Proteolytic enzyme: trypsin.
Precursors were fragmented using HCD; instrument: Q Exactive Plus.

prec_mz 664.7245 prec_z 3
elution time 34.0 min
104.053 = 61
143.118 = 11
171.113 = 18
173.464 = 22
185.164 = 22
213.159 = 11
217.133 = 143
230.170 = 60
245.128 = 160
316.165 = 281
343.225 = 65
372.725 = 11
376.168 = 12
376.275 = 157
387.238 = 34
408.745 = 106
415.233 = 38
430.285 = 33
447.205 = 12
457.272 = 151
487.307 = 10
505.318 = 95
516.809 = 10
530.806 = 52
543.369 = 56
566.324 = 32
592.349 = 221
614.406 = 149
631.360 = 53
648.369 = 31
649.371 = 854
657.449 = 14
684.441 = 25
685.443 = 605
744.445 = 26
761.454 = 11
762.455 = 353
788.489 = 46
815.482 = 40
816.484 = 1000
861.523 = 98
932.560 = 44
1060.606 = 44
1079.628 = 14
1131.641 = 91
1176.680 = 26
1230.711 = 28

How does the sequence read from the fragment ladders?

The precursor ion at m/z 664.7245 carries charge 3+, so its neutral mass is 1991.152 Da.

y ions: C-terminus first, starting mass water plus a proton (19.018):
y1 376.275: +357.257 = K(+229.16)
y2 505.318: +129.043 = E
y3 592.349: +87.031 = S
y4 649.371: +57.022 = G
y5 762.455: +113.084 = L/I
y6 861.523: +99.068 = V
y7 932.560: +71.037 = A
y8 1079.628: +147.068 = F
y9 1176.680: +97.052 = P
Intact peptide (MH+) less the final y ion: 815.48 = unidentified residues

For the b series, read from the N-terminus and start from a proton (1.007):
b2 430.285: +429.278 = a gap, perhaps L/I + S, or T + V, after taking off the terminal +229.16
b3 543.369: +113.084 = L/I
b4 614.406: +71.037 = A
b5 685.443: +71.037 = A
b6 816.484: +131.041 = M
b8 1060.606: +244.122 = a gap, perhaps F + P, or L/I + M
b9 1131.641: +71.035 = A
b10 1230.711: +99.070 = V

From these steps alone: [gap 429.278]LAAMPFAVLGSEK(tmt). L is written for L/I.

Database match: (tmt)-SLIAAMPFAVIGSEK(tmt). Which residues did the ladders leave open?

429.278 = (tmt)-SL (calculated 429.279)
Calculated mass 1991.153 Da; observed 1991.152 Da.

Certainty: very strong, 99%
Peak annotations: {"816.48": "b6", "649.37": "y4", "685.44": "b5", "762.46": "y5", "316.17": "int PFA", "592.35": "y3", "245.13": "int PF", "376.28": "y1", "614.41": "b4", "217.13": "int PF-CO", "861.52": "y6", "505.32": "y2", "1131.64": "b9", "104.05": "imm. M", "230.17": "cleaved tag", "543.37": "b3", "631.36": "y4-H2O", "788.49": "a6", "932.56": "y7", "1060.61": "b8", "415.23": "int PFAV", "430.29": "b2", "1230.71": "b10", "744.45": "y5-H2O", "1176.68": "y9", "185.16": "int VI-CO", "171.11": "int AV", "1079.63": "y8", "657.45": "a5", "447.21": "int AMPF", "376.17": "int MPF", "372.73": "y5-H2O^2", "213.16": "int VI", "143.12": "int AV-CO", "487.31": "y2-H2O"}